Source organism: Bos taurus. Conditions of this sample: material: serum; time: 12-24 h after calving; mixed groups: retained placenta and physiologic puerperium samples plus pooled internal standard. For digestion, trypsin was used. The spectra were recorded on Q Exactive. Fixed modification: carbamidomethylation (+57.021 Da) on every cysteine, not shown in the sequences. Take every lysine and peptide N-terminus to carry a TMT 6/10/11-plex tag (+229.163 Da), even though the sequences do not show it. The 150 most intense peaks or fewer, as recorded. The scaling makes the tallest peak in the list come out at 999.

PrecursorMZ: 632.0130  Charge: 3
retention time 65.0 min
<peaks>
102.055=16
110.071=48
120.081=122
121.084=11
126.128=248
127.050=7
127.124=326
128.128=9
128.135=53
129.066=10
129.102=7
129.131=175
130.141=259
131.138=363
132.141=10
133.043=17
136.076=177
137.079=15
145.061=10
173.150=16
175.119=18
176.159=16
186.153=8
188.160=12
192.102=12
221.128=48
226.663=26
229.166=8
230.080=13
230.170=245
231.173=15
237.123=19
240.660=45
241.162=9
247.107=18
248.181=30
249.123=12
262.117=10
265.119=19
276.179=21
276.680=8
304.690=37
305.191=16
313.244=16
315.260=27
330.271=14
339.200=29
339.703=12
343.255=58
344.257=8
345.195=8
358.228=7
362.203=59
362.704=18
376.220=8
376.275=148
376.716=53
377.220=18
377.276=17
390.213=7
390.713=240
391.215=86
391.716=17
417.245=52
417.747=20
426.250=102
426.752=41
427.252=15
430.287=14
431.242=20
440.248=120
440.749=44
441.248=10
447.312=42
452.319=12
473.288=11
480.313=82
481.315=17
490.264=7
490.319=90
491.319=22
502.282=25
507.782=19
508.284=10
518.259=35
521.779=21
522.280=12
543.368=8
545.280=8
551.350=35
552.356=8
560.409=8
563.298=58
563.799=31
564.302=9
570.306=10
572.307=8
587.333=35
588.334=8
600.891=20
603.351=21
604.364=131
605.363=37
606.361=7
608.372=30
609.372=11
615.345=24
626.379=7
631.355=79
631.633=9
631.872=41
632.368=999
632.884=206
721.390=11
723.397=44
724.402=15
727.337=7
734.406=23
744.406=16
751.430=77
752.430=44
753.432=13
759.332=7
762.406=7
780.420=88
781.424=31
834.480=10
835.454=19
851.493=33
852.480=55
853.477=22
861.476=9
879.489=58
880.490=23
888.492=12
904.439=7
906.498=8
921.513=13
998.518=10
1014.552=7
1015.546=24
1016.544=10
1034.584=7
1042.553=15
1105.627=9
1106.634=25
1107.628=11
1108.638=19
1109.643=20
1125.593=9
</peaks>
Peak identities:
m/z 376.28: y1+
m/z 490.32: y2+
m/z 604.36: y3+
m/z 751.43: y4+
m/z 376.22: y4++
m/z 852.48: y5+
m/z 1015.55: y6+
m/z 343.26: b1+
m/z 480.31: b2+
m/z 240.66: b2++
m/z 551.35: b3+
m/z 276.18: b3++
m/z 608.37: b4+
m/z 304.69: b4++
m/z 723.40: b5+
m/z 362.20: b5++
m/z 780.42: b6+
m/z 390.71: b6++
m/z 879.49: b7+
m/z 440.25: b7++
m/z 1042.55: b8+
m/z 521.78: b8++
m/z 572.31: b9++
m/z 473.29: y2-NH3+
m/z 587.33: y3-NH3+
m/z 734.41: y4-NH3+
m/z 835.45: y5-NH3+
m/z 998.52: y6-NH3+
m/z 762.41: b6-H2O+
m/z 861.48: b7-H2O+
m/z 431.24: b7-H2O++
m/z 1125.59: b9-H2O+
m/z 563.30: b9-H2O++
m/z 315.26: a1+
m/z 452.32: a2+
m/z 752.43: a6+
m/z 851.49: a7+
m/z 1014.55: a8+
m/z 129.07: int. AG
m/z 221.13: int. TF-CO
m/z 237.12: int. YT-CO
m/z 247.11: int. YT-H2O
m/z 249.12: int. TF
m/z 262.12: int. FN
m/z 265.12: int. YT
m/z 110.07: imm H
m/z 120.08: imm F
m/z 136.08: imm Y
m/z 230.17: whole tag
m/z 126.13: reporter
m/z 127.12: reporter
m/z 128.13: reporter
m/z 128.14: reporter
m/z 129.13: reporter
m/z 130.14: reporter
m/z 131.14: reporter
m/z 121.08: imm F 13C
m/z 132.14: reporter 13C
m/z 137.08: imm Y 13C
m/z 231.17: whole tag 13C
m/z 241.16: b2++ 13C
m/z 276.68: b3++ 13C
m/z 305.19: b4++ 13C
m/z 344.26: b1+ 13C
m/z 362.70: b5++ 13C
m/z 377.28: y1+ 13C
m/z 391.22: b6++ 13C
m/z 391.72: b6++ 13C2
m/z 440.75: b7++ 13C
m/z 441.25: b7++ 13C2
m/z 481.32: b2+ 13C
m/z 491.32: y2+ 13C
m/z 522.28: b8++ 13C
m/z 552.36: b3+ 13C
m/z 563.80: b9-H2O++ 13C
m/z 564.30: b9-H2O++ 13C2
m/z 588.33: y3-NH3+ 13C
m/z 605.36: y3+ 13C
m/z 606.36: y3+ 13C2
m/z 609.37: b4+ 13C
m/z 724.40: b5+ 13C
m/z 753.43: a6+ 13C
m/z 781.42: b6+ 13C
m/z 853.48: y5+ 13C
m/z 880.49: b7+ 13C
m/z 1016.54: y6+ 13C
Candidate: LHAGN(deam)GVYTFNNK 0.99
Mods: deamidation on N5
Molecular formula: C80[13C]8H134N20[15N]2O24
Calculated monoisotopic mass: 1893.0150 Da
Matched intensity: 66%
Cleavages seen: 12 of 12
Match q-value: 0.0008
Species: Bos taurus
Precursor neutral mass: 1893.017 Da
Stretches of unproven order: none